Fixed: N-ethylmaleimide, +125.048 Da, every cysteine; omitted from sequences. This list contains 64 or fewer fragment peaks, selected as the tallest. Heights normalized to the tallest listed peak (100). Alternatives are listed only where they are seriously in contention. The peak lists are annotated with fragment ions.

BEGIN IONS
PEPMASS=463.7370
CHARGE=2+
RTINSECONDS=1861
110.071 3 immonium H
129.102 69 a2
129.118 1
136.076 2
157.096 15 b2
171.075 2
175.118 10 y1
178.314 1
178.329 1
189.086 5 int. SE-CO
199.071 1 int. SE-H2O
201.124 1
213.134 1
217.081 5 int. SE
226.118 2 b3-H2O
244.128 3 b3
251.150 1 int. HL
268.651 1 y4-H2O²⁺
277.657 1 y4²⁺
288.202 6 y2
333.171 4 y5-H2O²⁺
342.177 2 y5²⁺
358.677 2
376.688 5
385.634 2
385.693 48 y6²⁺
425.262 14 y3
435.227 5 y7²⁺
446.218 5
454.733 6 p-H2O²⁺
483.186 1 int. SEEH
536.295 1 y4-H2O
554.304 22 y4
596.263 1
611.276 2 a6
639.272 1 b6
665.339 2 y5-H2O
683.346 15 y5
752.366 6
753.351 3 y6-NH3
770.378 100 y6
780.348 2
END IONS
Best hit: GVSEEHLR 0.99
Chemical formula: C38H63N13O14
Calculated monoisotopic mass: 925.4617 Da
Mass error: -2.5 ppm
Bonds covered: 7 of 7
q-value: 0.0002
Precursor neutral mass: 925.459 Da
Specificity: one end was not made by the enzyme

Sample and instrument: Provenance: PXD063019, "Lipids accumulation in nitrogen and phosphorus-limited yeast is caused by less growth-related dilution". The study covers Yarrowia lipolytica and Rhodotorula toruloides. Conditions of this sample: strain: IFO0880; material: cells; method: label-free data-dependent acquisition, Orbitrap Fusion Lumos. The digesting enzyme was trypsin. The fragmentation method was HCD.